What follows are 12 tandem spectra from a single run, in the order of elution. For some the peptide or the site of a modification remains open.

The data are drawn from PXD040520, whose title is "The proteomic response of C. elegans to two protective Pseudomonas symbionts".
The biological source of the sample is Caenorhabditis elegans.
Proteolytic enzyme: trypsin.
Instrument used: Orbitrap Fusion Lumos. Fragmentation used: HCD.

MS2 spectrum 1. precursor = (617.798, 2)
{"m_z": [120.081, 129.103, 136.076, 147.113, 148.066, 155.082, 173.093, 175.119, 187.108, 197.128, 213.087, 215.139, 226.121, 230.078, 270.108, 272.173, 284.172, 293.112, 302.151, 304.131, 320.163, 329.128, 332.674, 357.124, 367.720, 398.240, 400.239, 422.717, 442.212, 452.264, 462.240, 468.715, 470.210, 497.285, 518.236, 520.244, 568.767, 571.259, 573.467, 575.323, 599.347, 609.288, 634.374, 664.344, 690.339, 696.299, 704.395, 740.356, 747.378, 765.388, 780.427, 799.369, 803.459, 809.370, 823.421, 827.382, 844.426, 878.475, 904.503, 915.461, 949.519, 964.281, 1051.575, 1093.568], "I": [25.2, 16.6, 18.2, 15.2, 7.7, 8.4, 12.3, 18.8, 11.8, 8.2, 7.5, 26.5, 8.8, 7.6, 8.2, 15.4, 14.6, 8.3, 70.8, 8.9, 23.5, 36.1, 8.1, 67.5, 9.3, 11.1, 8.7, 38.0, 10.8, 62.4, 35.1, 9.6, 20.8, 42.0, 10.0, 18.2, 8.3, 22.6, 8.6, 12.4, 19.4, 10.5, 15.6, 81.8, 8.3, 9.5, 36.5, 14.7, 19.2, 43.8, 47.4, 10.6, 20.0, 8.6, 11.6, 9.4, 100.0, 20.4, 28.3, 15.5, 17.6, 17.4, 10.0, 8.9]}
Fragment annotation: y1 147.113 | y2 284.172 | y4 452.264 | y6 664.344 | y6²⁺ 332.674 | y7 765.388 | y8 878.475 | b3 357.124 | b4 470.210 | b5 571.259 | y1-H2O 129.103 | y7-H2O 747.378 | a3 329.128 | a4 442.212 | prec-NH3²⁺ 609.288 | internal PDPAH 518.236
Proposed peptides: {"C[Carbamidomethyl]N[Ammonia-loss]VLTPDPAHK": 0.75}

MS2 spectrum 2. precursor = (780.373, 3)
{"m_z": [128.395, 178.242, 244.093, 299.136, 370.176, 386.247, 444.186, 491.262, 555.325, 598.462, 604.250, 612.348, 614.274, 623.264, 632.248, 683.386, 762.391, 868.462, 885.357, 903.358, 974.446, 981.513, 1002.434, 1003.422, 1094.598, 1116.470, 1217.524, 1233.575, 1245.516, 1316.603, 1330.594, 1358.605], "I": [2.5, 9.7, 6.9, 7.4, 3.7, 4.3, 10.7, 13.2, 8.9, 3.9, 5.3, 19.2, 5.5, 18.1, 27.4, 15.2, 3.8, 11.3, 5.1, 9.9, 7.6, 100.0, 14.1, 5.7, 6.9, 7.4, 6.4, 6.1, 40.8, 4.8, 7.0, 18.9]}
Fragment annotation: y5 555.325 | y6 612.348 | y7 683.386 | y9 868.462 | y10 981.513 | y10²⁺ 491.262 | y11 1094.598 | b4 444.186 | b6 632.248 | b9 903.358 | b10 1002.434 | b11 1116.470 | b12 1245.516 | b12²⁺ 623.264 | b13 1358.605 | b9-H2O 885.357 | a6 604.250 | a10 974.446 | a12 1217.524 | internal NE 244.093 | internal P[Oxidation]GQ 299.136 | internal P[Oxidation]GQA 370.176
Proposed peptides: {"RGDDGMP[Oxidation]GTVNEIP[Oxidation]GQAGPP[Oxidation]GLR": 0.70}

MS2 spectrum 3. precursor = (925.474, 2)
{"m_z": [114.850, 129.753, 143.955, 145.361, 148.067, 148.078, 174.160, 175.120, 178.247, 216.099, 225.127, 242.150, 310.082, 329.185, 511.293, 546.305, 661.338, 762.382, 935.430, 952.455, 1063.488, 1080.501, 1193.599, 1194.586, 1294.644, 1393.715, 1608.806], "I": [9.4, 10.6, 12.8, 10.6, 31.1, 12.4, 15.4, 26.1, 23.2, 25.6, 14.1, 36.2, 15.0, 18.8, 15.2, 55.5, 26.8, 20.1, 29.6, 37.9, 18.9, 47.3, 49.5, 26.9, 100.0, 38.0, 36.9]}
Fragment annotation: y1 175.120 | y5 546.305 | y6 661.338 | y7 762.382 | y8 952.455 | y9 1080.501 | y10 1193.599 | y11 1294.644 | y12 1393.715 | y14 1608.806 | b2 242.150 | b3 329.185 | y8-NH3 935.430 | y9-NH3 1063.488 | b2-NH3 225.127 | internal QS 216.099
Proposed peptides: {"LQSQVTLQW[Trp->Kynurenin]TDGNTVR": 0.90}
Formula: C78H128N24O28
Bond coverage: 11 of 15
Species: Caenorhabditis elegans
Stretches of unproven order: L1-Q2, G12-V15

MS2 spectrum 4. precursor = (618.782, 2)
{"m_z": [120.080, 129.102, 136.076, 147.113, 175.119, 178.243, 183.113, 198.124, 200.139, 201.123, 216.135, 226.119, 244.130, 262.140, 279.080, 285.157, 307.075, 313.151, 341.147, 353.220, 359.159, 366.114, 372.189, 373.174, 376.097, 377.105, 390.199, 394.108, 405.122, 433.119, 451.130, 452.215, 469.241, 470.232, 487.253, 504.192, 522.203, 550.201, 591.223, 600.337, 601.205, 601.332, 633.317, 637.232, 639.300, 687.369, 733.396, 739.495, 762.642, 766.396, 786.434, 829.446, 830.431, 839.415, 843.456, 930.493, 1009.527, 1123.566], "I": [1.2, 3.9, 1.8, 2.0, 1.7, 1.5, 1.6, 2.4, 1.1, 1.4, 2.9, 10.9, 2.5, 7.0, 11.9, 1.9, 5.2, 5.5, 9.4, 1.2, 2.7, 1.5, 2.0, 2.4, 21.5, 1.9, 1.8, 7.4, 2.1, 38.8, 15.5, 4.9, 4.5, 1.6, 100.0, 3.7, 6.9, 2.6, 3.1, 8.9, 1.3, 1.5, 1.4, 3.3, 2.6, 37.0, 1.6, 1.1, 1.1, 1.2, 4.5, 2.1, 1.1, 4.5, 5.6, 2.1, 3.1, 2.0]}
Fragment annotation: y1 147.113 | y2 262.140 | y3 390.199 | y4 487.253 | y5 600.337 | y6 687.369 | y7 786.434 | y8 843.456 | y9 930.493 | b2 307.075 | b3 394.108 | b4 451.130 | b5 550.201 | b6 637.232 | y1-H2O 129.102 | y2-H2O 244.130 | y3-H2O 372.189 | y3-NH3 373.174 | y4-H2O 469.241 | b3-H2O 376.097 | b4-H2O 433.119 | a2 279.080 | a3 366.114 | a5 522.203 | internal SI-H2O 183.113 | internal PQ-CO 198.124 | internal SI 201.123 | internal PQ 226.119 | internal PQD 341.147 | imm. Y 136.076
Proposed peptides: {"C[Pyro-carbamidomethyl]YSGVSIPQDK": 0.75}

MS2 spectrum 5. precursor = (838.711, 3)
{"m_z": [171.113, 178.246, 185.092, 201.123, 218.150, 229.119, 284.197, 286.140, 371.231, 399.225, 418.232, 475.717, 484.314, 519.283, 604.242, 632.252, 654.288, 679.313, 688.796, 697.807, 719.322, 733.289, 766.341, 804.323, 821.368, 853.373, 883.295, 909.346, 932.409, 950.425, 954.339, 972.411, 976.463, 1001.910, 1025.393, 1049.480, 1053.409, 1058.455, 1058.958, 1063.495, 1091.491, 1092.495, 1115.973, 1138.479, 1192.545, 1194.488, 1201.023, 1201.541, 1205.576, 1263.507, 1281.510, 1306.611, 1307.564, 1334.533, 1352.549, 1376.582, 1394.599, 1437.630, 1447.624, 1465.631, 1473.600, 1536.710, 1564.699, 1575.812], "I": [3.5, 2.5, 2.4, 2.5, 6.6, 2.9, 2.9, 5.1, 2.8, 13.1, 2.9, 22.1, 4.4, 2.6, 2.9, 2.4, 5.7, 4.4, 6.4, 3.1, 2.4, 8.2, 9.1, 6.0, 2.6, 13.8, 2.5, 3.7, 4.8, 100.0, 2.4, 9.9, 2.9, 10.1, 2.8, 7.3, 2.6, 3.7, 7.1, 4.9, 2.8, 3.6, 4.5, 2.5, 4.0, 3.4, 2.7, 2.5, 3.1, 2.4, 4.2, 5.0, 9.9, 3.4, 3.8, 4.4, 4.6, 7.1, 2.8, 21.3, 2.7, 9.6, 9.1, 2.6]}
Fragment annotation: y2 218.150 | y4 418.232 | y5 519.283 | y6 679.313 | y7 766.341 | y8 853.373 | y9²⁺ 475.717 | y19²⁺ 1001.910 | y20²⁺ 1058.455 | y21²⁺ 1115.973 | y23²⁺ 1201.023 | b2 171.113 | b3 284.197 | b4 399.225 | b8 821.368 | b10 1063.495 | b11 1192.545 | b12 1307.564 | b13 1394.599 | b14 1465.631 | b15 1564.699 | y2-NH3 201.123 | b9-H2O 932.409 | b13-H2O 1376.582 | b14-H2O 1447.624 | a4 371.231 | a14 1437.630 | a15 1536.710 | internal PS 185.092 | internal LD 229.119 | internal GLD 286.140 | internal PSSC[Carbamidomethyl]TA 604.242 | y20²⁺+i 1058.958
Proposed peptides: {"LGLDIGDDEIEDSAVPSSC[Carbamidomethyl]TAEAK, carrying a sodium ion in place of a proton (+21.982 Da) at an undetermined site": 0.90}
Species: Caenorhabditis elegans

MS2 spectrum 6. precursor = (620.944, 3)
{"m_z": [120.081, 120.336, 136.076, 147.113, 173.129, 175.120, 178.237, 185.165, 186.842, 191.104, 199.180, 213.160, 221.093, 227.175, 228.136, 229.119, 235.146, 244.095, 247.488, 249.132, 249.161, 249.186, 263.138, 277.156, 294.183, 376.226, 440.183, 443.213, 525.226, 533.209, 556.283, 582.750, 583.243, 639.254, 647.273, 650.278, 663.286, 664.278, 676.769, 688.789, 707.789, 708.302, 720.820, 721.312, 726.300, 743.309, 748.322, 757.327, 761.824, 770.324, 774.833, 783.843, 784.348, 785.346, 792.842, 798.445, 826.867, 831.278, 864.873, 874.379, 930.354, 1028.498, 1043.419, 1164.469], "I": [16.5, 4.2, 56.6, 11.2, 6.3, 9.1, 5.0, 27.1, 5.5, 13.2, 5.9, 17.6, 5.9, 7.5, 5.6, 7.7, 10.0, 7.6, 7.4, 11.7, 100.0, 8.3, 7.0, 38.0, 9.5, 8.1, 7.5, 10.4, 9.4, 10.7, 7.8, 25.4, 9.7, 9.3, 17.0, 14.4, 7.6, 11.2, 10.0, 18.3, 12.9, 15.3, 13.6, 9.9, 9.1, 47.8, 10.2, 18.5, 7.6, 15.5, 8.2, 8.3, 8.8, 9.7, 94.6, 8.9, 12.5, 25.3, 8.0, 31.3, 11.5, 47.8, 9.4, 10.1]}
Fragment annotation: y2 191.104 | y8 831.278 | y9 930.354 | y10 1043.419 | b2 277.156 | b3 376.226 | a2 249.161 | imm. Y 136.076
Proposed peptides: {"LYVADQQLVDAADETTA and a calcium ion in place of two protons (+37.947 Da), position not fixed by the fragments": 0.40}

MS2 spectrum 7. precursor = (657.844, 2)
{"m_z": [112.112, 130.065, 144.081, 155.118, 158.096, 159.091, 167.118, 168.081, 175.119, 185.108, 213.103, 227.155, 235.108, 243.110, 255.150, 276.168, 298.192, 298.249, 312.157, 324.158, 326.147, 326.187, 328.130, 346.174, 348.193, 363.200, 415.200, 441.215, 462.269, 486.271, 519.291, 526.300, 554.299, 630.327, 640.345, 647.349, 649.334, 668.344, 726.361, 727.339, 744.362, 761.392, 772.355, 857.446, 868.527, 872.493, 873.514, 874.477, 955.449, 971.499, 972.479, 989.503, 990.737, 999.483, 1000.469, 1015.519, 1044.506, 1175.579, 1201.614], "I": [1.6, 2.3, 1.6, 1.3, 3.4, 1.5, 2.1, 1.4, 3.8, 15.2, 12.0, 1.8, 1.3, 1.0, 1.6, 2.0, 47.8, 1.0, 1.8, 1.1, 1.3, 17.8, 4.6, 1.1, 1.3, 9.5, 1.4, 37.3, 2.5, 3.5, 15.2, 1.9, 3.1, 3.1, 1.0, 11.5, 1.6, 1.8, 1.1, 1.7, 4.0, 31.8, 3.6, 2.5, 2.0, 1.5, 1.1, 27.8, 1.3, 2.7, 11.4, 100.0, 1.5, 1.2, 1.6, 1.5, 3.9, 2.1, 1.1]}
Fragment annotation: y1 175.119 | y2 276.168 | y3 363.200 | y4 462.269 | y5 519.291 | y6 647.349 | y7 761.392 | y8 874.477 | y9 989.503 | y10 1175.579 | b2 326.187 | b3 441.215 | b4 554.299 | b5 668.344 | y3-NH3 346.174 | y6-NH3 630.327 | y7-NH3 744.362 | y8-NH3 857.446 | y9-H2O 971.499 | y9-NH3 972.479 | a1 112.112 | a2 298.192 | a4 526.300 | a5 640.345 | prec-NH3²⁺ 649.334 | internal NQ 243.110 | internal WDL 415.200 | imm. W 159.091
Proposed peptides: {"[Delta:H(2)C(2)]-LWDLNQGVSTR": 0.85}
Bond coverage: 10 of 10
Species: Caenorhabditis elegans
Stretches of unproven order: none

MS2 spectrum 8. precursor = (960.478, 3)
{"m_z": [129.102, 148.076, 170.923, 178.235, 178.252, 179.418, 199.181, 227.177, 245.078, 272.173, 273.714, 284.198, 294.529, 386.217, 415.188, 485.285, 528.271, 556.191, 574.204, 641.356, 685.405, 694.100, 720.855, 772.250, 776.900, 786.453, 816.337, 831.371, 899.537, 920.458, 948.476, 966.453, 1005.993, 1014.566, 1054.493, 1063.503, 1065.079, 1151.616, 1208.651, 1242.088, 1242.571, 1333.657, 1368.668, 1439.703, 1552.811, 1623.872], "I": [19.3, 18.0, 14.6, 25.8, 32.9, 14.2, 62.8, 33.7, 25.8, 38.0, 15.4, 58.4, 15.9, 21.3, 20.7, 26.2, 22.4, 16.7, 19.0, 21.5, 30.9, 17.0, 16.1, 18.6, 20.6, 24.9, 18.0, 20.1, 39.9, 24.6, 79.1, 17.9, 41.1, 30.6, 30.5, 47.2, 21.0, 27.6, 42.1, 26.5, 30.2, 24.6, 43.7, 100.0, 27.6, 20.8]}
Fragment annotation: y2 272.173 | y3 386.217 | y4 485.285 | y6 685.405 | y7 786.453 | y8 899.537 | y9 1014.566 | y10 1151.616 | y11 1208.651 | y12 1368.668 | y13 1439.703 | y14 1552.811 | y14²⁺ 776.900 | y19²⁺ 948.476 | y20²⁺ 1005.993 | y21²⁺ 1063.503 | y24²⁺ 1242.088 | b2 227.177 | b3 284.198 | b6 641.356 | y21-H2O²⁺ 1054.493 | a2 199.181 | internal DE 245.078 | internal GIDE 415.188
Proposed peptides: {"IIGIDEIDN[Deamidated]GGGTAIAC[Carbamidomethyl]GHDLTSIVNPR": 0.95}
Formula: C121H199N35O44S
Bond coverage: 19 of 27
Species: Caenorhabditis elegans
Stretches of unproven order: D5-E6, G10-A14, S23-I24, P27-R28

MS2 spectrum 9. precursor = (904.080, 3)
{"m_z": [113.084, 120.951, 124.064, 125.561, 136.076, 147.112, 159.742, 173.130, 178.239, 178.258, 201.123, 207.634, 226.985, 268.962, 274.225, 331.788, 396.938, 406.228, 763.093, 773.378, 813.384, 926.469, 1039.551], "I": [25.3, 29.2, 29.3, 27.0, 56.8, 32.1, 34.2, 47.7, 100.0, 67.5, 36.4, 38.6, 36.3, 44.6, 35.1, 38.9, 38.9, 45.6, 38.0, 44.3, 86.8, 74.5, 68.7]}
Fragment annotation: y1 147.112 | y4 406.228 | y7 813.384 | y8 926.469 | y9 1039.551 | b2 201.123 | a2 173.130 | imm. Y 136.076
Proposed peptides: {"TVEYEEANAYAEDNALLFMETSAK with an M+1 precursor": 0.90}
Formula: C118H177N27O44S
Bond coverage: 6 of 23
Species: Caenorhabditis elegans
Stretches of unproven order: T1-V2, E3-A15, F18-E20, T21-A23

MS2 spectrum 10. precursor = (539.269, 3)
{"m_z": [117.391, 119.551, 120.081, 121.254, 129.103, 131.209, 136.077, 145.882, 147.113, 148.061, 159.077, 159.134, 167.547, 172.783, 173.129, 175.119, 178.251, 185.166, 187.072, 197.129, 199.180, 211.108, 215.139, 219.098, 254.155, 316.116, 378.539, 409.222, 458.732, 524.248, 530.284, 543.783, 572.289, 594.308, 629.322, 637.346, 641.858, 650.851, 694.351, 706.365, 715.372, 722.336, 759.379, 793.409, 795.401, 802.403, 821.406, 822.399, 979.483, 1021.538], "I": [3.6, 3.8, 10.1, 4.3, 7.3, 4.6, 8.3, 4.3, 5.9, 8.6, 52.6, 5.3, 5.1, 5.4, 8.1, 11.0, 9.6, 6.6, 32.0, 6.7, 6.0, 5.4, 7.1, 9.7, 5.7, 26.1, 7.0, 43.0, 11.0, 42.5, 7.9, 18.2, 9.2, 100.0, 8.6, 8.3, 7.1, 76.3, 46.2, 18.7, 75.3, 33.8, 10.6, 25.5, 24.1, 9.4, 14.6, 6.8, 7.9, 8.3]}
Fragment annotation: -
Proposed peptides: unassigned

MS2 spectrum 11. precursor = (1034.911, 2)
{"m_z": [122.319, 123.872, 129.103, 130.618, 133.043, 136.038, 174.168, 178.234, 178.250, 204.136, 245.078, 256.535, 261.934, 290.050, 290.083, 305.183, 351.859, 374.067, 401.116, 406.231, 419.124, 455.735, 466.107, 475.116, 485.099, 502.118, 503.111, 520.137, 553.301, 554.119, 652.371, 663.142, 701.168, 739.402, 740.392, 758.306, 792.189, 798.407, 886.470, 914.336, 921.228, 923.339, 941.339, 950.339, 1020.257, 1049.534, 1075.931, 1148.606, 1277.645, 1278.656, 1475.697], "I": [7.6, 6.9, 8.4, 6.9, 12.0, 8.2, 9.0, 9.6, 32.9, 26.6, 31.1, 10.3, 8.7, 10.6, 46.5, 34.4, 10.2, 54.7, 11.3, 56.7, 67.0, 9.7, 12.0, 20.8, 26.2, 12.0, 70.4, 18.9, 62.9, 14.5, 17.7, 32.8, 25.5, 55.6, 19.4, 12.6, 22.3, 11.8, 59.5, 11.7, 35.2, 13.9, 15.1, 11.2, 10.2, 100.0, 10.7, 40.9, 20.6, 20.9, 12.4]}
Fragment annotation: y2 204.136 | y3 305.183 | y4 406.231 | y5 553.301 | y6 652.371 | y7 739.402 | y8 886.470 | y9 1049.534 | y10 1148.606 | y11 1277.645 | b3 374.067 | b4 503.111 | b5 663.142 | b6 792.189 | b7 921.228 | y1-H2O 129.103 | b4-H2O 485.099 | a4 475.116 | internal DE 245.078 | internal EC[Carbamidomethyl] 290.083 | internal EC[Carbamidomethyl]E-H2O 401.116 | internal EC[Carbamidomethyl]E 419.124 | internal DDEC[Carbamidomethyl] 520.137 | imm. C(cam) 133.043 | y11+i 1278.656
Proposed peptides: {"C[Pyro-carbamidomethyl]DDEC[Carbamidomethyl]EEVYFSVFTTGK": 0.70}

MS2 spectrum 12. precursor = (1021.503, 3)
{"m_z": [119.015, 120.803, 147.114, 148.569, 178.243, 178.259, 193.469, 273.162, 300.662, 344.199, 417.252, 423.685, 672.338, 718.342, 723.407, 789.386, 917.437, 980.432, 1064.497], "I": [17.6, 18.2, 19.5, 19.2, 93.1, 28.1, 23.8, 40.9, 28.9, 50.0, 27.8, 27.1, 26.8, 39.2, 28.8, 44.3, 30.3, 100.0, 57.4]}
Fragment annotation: y1 147.114 | y8 718.342 | y9 789.386 | y10 917.437 | y11 1064.497 | b2 273.162 | b3 344.199 | b6 672.338
Proposed peptides: {"[Delta:H(2)C(2)]-VFAVNDAGLSDLAELDQTLFQASGSGEGPK": 0.40}